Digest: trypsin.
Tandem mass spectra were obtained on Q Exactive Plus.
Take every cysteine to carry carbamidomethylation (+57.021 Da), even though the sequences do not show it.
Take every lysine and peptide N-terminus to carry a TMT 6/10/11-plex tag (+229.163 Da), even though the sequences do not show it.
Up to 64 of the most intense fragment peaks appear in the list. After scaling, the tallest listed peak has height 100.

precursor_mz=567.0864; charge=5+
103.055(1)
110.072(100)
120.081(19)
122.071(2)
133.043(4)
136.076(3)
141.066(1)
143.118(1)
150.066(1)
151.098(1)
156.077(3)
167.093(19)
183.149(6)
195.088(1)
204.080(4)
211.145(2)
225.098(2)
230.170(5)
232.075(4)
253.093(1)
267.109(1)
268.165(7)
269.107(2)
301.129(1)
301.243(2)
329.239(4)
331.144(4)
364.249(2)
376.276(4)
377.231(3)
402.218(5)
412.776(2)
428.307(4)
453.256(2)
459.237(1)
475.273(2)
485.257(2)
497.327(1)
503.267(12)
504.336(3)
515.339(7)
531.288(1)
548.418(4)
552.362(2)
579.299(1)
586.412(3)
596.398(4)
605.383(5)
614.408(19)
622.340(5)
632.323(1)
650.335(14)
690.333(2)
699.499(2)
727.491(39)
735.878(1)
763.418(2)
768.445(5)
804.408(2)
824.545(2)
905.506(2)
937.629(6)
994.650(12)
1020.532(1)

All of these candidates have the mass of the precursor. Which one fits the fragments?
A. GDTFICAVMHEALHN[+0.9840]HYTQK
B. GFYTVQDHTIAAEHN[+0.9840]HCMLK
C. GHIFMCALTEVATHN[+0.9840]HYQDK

GDTFICAVMHEALHN[+0.9840]HYTQK, labeled A. Ion matches (b and y): 15 for A, 1 for B and 1 for C.

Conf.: firm, 99%
Ion assignments:
- Imm-H, 110.07
- Imm-F, 120.08
- Imm-C(cam), 133.04
- Imm-Y, 136.08
- internal CA-28, 204.08
- internal HN[+0.9840]-28, 225.10
- whole tag, 230.17
- internal CA, 232.08
- internal HN[+0.9840], 253.09
- internal HE, 267.11
- internal MH, 269.11
- internal HY, 301.13
- internal CAV, 331.14
- y1, 376.28
- b2, 402.22
- y5^2, 453.26
- a3, 475.27
- b3-18, 485.26
- b3, 503.27
- y2, 504.34
- y7^2, 579.30
- y3, 605.38
- a4, 622.34
- b4-18, 632.32
- b4, 650.34
- y15^3, 690.33
- y10^2, 735.88
- b5, 763.42
- y4, 768.45
- y11^2, 804.41
- y5, 905.51
- y6, 1020.53